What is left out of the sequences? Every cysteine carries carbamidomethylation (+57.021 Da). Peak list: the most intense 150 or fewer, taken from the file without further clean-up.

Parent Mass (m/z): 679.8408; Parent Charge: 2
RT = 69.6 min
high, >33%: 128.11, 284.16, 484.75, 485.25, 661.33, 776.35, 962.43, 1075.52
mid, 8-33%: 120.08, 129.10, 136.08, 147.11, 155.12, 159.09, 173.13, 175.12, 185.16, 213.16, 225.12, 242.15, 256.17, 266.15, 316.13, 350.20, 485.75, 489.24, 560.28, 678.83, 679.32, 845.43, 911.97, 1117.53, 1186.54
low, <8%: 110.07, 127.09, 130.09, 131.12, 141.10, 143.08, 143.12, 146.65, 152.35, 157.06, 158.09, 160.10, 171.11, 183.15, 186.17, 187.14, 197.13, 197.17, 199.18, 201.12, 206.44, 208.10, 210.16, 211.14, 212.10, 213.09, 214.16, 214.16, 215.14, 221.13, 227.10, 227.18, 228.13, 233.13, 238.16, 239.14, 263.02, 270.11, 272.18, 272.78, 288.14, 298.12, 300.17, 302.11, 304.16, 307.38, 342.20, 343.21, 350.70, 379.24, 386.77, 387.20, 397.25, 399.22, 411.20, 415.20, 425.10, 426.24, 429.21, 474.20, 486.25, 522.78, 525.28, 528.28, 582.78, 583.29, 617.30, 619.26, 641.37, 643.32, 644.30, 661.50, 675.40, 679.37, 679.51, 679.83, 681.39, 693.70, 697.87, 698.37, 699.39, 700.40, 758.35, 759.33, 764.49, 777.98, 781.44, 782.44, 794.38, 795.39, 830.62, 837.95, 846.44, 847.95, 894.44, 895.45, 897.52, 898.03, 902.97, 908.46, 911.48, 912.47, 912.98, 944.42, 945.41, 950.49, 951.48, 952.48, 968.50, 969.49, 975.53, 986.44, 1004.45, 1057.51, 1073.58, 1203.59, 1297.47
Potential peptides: {"(ac)-LQIWDTAGQER": "tentative", "(ac)-LQLWDTAGQER": "doubtful", "(ac)-IQLWDTAGQER": "doubtful", "(ac)-IQIWDTAGQER": "doubtful"}
I/L variants: identical fragment masses.
Precursor neutral mass: 1357.667 Da
Annotated peaks (first sequence): 175.12 [y1]; 304.16 [y2]; 489.24 [y4]; 560.28 [y5]; 661.33 [y6]; 776.35 [y7]; 962.43 [y8]; 1075.52 [y9]; 284.16 [b2]; 397.25 [b3]; 158.09 [y1-NH3]; 415.20 [y3-NH3]; 644.30 [y6-NH3]; 758.35 [y7-H2O]; 759.33 [y7-NH3]; 944.42 [y8-H2O]; 945.41 [y8-NH3]; 1057.51 [y9-H2O]; 1186.54 [y10-NH3]; 266.15 [b2-H2O]; 379.24 [b3-H2O]; 128.11 [a1]; 256.17 [a2]; 679.83 [parent^2]; 214.16 [int. QI-CO]; 242.15 [int. QI]; 272.18 [int. IW-CO]; 300.17 [int. IW]; 302.11 [int. WD]; 474.20 [int. WDTA]; 159.09 [immonium W]; 160.10 [immonium W isotope]

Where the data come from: Sample: Homo sapiens. Conditions of this sample: clinical group: histologically normal; time: adult; material: prostate; extract: SDS-PAGE gel protein fractionation; method: gel fractionation, LTQ Orbitrap Elite; fraction: 19. Fragmentation technique: HCD.